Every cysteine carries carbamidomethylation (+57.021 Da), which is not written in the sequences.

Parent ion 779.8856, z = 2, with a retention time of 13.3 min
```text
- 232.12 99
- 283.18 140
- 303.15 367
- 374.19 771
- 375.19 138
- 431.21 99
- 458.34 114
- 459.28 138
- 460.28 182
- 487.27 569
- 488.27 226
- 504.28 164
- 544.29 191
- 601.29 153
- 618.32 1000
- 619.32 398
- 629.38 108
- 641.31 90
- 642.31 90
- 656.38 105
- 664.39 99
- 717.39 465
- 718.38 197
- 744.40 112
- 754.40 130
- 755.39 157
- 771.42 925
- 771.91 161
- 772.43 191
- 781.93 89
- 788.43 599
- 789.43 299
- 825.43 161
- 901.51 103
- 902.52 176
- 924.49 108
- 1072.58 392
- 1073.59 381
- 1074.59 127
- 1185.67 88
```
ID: ACAALGNLAVNNENK, confident, 99%
PTMs: only the fixed ones
Chemical formula: C63H107N21O23S
Precursor mass error: -0.2 ppm
Neutral mass: 1557.757 Da
Termini: one end was not made by the enzyme
Order not fixed by the main ion series: N12-K15
Peak assignments: 504.28 y4, 618.32 y5, 717.39 y6, 788.43 y7, 901.51 y8, 1072.58 y10, 1185.67 y11, 664.39 y13++, 744.40 y14++, 232.12 b2, 303.15 b3, 374.19 b4, 487.27 b5, 544.29 b6, 601.29 y5-NH3, 641.31 b7-NH3, 754.40 b8-NH3, 825.43 b9-NH3, 924.49 b10-NH3, 459.28 a5, 375.19 b4 13C, 488.27 b5 13C, 619.32 y5 13C, 718.38 y6 13C, 789.43 y7 13C

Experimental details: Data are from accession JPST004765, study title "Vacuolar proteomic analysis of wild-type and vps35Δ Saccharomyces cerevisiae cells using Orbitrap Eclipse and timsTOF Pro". The specimen is from Saccharomyces cerevisiae. The sample: strain: BY4741; material: isolated vacuoles; genotype: wild type; time: stationary phase. The protease used was trypsin. Fragment m/z values are accurate only to about 0.5.